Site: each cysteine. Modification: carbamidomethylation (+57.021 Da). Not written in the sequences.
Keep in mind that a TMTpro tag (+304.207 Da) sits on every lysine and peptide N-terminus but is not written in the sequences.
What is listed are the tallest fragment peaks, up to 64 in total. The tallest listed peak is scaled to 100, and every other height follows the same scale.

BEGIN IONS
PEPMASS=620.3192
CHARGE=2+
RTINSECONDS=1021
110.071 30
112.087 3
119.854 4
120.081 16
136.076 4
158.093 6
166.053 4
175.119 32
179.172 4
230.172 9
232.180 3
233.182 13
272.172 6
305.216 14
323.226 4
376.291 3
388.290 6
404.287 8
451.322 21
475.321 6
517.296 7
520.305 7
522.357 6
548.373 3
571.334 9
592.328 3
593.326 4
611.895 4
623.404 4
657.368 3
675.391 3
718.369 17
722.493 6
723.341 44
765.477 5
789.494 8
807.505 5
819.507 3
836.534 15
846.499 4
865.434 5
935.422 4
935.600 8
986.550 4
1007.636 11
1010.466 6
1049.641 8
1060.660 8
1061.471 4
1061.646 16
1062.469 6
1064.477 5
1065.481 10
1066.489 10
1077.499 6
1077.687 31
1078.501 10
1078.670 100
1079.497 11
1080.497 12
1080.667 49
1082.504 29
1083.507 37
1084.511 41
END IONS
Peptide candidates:
1) PDSNFAER 95%
Mods: only the fixed ones | Elemental formula: C47[13C]7H83N13[15N]2O18 | Explained intensity: 18% | Protein: 2-hydroxyacyl-CoA lyase 1 (HACL1, Q9UJ83) | Protein's organism: Homo sapiens | Observed mass: 1238.624 Da | Stretches of unproven order: P1-D2, S3-N4, A6-E7
Peaks accounted for: 112.087 Imm-R-NH3 | 120.081 Imm-F | 158.093 y_1-NH3 | 175.119 y_1 | 305.216 tag ion | 517.296 b_2 | 718.369 b_4 | 723.341 y_6 | 865.434 b_5

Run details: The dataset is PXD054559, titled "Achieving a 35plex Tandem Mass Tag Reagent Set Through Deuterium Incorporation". The sample analysed here came from Homo sapiens. The sample: material: cells. The protein sample was treated with trypsin for digestion. Spectra were acquired by HCD fragmentation.